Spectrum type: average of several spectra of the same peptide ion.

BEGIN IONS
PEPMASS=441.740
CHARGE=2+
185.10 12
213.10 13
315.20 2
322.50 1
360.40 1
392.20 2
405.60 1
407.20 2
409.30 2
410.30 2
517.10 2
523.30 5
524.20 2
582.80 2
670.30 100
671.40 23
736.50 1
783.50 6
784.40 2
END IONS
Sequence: VLFNFDK
Assignment confidence: confident, 99%
Chemical formula: C43H63N9O11
Monoisotopic mass: 881.4647 Da
Share of listed intensity explained: 92%
Protein: Transcription initiation factor IIA subunit 2 (toa2, O74948)
Location: 38-44
Taxon: Schizosaccharomyces pombe
Residues whose order the peaks leave open: F5-K7
Explained peaks: 185.10 = a2, 213.10 = b2, 409.30 = y3, 523.30 = y4, 524.20 = y4 13C, 670.30 = y5, 671.40 = y5 13C, 783.50 = y6, 784.40 = y6 13C

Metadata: The material is from Schizosaccharomyces pombe. Fragmented by CID. Low-resolution MS/MS; allow 0.5 m/z on fragment masses.